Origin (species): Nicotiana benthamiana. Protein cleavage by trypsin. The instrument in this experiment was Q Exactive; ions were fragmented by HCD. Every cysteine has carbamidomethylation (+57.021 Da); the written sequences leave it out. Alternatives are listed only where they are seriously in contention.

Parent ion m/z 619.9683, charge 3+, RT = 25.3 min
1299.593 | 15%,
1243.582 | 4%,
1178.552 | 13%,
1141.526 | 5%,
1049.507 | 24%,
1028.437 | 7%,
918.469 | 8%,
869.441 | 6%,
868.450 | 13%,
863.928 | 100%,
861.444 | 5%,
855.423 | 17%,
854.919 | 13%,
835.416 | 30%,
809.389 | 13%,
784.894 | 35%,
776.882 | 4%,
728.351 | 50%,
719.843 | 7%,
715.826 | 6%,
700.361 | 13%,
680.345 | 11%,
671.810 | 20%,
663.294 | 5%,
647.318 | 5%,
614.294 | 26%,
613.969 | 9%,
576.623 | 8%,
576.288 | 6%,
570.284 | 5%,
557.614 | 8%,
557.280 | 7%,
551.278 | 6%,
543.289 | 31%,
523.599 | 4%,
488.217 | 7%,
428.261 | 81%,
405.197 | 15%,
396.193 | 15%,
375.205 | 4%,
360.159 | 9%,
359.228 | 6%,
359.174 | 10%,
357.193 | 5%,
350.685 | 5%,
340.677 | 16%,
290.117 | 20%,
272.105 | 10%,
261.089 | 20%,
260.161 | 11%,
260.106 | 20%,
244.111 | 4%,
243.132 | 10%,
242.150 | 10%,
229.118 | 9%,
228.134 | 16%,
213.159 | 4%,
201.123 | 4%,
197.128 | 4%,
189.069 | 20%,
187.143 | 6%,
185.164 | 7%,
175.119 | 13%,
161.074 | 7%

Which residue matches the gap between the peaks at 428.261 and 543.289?
The gap equals 115.028 and corresponds to aspartate (D), which has a residue mass of 115.027.

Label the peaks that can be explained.
* 175.12 = y_1 +R
* 428.26 = y_4 +GPV
* 543.29 = y_5 +D
* 680.35 = y_6 +H
* 340.68 = y_6^2+
* 809.39 = y_7 +E
* 405.20 = y_7^2+
* 614.29 = y_10^2+ +RFD
* 671.81 = y_11^2+ +D
* 728.35 = y_12^2+ +I
* 784.89 = y_13^2+ +L
* 523.60 = y_13^3+
* 835.42 = y_14^2+ +T
* 557.28 = y_14^3+
* 863.93 = y_15^2+ +G
* 576.29 = y_15^3+
* 189.07 = b_2 +MG
* 290.12 = b_3 +T
* 1049.51 = b_9
* 1178.55 = b_10 +E
* 715.83 = b_12^2+ +HD
* 396.19 = y_7-H2O^2+
* 663.29 = y_11-NH3^2+
* 719.84 = y_12-NH3^2+
* 854.92 = y_15-H2O^2+
* 855.42 = y_15-NH3^2+
* 272.11 = b_3-H2O
* 161.07 = a_2
* 613.97 = precursor-H2O^3+
* 197.13 = internal-PV
* 201.12 = internal-ID-CO
* 229.12 = internal-ID
* 557.61 = y_14^3+ iso1
* 576.62 = y_15^3+ iso1

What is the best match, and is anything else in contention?
MGTLIDRFDEHDGPVR
Confidence: 99%
Other contenders: none found